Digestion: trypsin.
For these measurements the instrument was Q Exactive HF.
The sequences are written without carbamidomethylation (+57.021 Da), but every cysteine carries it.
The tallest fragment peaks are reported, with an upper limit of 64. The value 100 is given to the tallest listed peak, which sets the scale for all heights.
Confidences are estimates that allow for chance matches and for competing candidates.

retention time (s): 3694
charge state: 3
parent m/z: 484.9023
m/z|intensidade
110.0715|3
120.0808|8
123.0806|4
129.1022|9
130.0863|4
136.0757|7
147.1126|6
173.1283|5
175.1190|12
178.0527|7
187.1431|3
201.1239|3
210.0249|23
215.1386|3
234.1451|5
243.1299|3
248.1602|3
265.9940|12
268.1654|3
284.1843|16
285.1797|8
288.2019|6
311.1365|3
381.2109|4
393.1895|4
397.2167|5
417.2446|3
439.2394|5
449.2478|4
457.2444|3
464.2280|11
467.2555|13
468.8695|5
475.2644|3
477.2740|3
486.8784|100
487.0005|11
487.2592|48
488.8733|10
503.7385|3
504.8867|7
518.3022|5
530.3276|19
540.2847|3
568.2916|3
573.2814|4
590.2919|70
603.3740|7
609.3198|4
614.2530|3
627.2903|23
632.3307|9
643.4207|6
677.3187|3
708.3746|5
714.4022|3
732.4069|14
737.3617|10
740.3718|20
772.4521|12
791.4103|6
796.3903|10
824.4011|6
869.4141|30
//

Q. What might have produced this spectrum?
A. VPYSHELYAMSR 0.99

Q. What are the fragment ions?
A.
175.1190  y1
393.1895  y3
464.2280  y4
627.2903  y5
740.3718  y6
869.4141  y7
503.7385  y8++
677.3187  y11++
110.0715  imm. H
136.0757  imm. Y

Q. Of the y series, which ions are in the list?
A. y1, y3, y4, y5, y6, y7, y8 and y11.

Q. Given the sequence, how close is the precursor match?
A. The calculated m/z equals 484.9029; accordingly, the error equals -1.1 ppm.

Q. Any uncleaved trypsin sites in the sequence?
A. No missed cleavages.